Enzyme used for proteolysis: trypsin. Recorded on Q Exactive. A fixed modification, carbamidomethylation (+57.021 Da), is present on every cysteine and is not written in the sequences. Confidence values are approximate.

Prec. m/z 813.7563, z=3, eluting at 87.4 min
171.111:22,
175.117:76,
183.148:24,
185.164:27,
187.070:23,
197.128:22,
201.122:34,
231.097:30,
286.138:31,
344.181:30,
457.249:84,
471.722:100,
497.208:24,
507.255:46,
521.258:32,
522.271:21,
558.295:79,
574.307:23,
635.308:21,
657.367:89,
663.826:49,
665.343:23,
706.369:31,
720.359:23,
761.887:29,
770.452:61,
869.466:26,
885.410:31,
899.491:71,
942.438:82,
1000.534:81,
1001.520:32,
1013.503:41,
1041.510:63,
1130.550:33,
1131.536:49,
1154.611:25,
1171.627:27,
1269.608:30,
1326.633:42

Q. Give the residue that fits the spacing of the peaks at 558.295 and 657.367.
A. That is a gap of 99.072, so it matches valine (V) (residue mass 99.068).

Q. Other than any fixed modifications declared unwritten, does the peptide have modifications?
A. The answer is no.

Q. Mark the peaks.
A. 471.722 b8(2+), 657.367 y6, 457.249 y4, 942.438 b8, 1000.534 y9, 558.295 y5, 175.117 y1, 899.491 y8, 1041.510 b9, 770.452 y7, 663.826 b12(2+), 1326.633 b12, 201.122 internal VT, 521.258 b9(2+), 885.410 b7, 286.138 internal EGV, 344.181 internal LTE, 1269.608 b11, 231.097 internal TE, 761.887 b14-H2O(2+), 1154.611 b10, 187.070 internal EG, 720.359 b13(2+), 171.111 internal GL, 635.308 b11(2+), 522.271 b4

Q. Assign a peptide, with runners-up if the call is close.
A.
1) HRVEAYEGVIDGLTEIVTGPQR (confidence 99%)

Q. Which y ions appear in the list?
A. y1, y4, y5, y6, y7, y8 and y9.

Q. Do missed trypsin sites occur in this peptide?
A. After R2; 1 in total.

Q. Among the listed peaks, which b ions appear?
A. b4, b7, b8, b9, b10, b11, b12 and b13.

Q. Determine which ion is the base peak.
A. The peak at m/z 471.722 is b8(2+): the first 8 residues (HRVEAYEG), charge 2+.